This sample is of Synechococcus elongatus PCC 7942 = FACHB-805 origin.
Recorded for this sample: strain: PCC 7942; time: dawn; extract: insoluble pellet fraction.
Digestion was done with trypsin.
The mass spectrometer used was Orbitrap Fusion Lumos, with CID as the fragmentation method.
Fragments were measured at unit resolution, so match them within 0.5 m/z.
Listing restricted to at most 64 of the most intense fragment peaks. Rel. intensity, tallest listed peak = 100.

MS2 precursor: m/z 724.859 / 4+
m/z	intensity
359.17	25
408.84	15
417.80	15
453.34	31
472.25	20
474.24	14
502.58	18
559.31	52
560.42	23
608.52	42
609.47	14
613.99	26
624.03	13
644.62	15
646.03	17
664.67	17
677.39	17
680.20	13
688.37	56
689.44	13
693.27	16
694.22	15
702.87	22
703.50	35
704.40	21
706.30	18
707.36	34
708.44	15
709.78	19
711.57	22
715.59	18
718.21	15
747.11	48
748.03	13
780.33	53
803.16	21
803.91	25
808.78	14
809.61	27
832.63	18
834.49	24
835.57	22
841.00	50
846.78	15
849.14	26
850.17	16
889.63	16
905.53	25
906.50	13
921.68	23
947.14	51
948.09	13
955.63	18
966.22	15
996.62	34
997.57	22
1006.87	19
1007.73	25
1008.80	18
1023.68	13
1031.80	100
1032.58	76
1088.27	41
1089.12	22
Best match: (tmt)-EFNTIAVDDGIAMGHGGM(ox)LYSLPSR
Confidence: possible
Alternatives: (tmt)-EFNTIAVDDGIAM(ox)GHGGMLYSLPSR (possible)
Protein: Dihydroxy-acid dehydratase (ilvD, Q31QL1)
Protein positions: 73-97
Protein's organism: Synechococcus elongatus
Precursor neutral mass: 2895.407 Da
Labelled peaks (top candidate):
359.17	y3
472.25	y4
559.31	y5
646.03	y12²⁺
711.57	y13²⁺
747.11	y14²⁺
889.63	y17²⁺
947.14	y18²⁺
996.62	y19²⁺
688.37	y20³⁺
834.49	b5
905.53	b6
832.63	b14²⁺
1088.27	b19²⁺
1031.80	b18²⁺ or y20²⁺
560.42	y5+i
906.50	b6+i